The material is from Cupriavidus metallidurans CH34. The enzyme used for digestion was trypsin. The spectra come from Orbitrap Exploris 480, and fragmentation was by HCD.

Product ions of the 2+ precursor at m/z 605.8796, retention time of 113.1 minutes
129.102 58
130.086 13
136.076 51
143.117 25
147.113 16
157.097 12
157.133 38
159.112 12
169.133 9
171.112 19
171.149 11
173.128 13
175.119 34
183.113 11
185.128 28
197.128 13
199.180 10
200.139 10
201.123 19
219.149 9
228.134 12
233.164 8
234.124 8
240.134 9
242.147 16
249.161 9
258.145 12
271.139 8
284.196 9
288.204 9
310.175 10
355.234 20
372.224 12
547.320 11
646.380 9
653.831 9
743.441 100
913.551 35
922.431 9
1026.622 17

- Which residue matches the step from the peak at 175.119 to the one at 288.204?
  Difference 113.085, in line with leucine or isoleucine (L/I) (residue mass 113.084).

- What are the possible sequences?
  AILGLPVSTALR 0.99

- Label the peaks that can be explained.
  int(LG-28) at 143.117, a2 at 157.133, int(PV-28) at 169.133, int(LG) at 171.112, y1 at 175.119, b2 at 185.128, int(PV) at 197.128, int(ILG) at 284.196, y2 at 288.204, b4 at 355.234, y7(2+) at 372.224, y5 at 547.320, y6 at 646.380, y7 at 743.441, y9 at 913.551, y10 at 1026.622